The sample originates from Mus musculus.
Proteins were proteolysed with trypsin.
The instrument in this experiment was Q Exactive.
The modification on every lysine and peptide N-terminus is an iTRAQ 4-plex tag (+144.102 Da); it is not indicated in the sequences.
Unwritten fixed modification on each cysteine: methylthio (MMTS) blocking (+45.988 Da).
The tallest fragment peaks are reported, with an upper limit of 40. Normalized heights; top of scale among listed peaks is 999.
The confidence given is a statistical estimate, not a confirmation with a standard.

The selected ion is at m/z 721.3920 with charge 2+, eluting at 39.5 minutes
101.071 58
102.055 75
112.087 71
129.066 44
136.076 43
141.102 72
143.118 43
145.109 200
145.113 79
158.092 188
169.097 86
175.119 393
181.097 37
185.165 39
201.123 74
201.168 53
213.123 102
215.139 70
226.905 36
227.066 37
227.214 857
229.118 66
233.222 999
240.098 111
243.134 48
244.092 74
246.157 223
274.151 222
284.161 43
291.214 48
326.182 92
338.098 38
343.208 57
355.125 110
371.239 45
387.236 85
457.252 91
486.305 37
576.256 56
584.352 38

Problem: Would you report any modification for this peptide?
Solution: Modifications to report: none.

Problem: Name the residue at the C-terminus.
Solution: R (arginine).

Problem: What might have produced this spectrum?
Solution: ELVEQDIQPAR
Match probability: 99%
Not ruled out: -

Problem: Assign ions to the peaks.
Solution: 101.07 Imm-Q, 102.06 Imm-E, 112.09 Imm-R-NH3, 145.11 tag ion, 158.09 y1-NH3, 175.12 y1, 246.16 y2, 274.15 b1, 326.18 y3-NH3, 343.21 y3, 387.24 b2, 486.31 b3, 584.35 y5

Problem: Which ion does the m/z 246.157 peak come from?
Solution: m/z 246.157 is assigned as y2, that is, the last 2 residues (AR), charge 1+.

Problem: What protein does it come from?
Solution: Neuroligin-3 (Nlgn3, Q8BYM5), residues 336 to 346 (other genes whose proteins hold it: 1).

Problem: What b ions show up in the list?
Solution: b1, b2 and b3.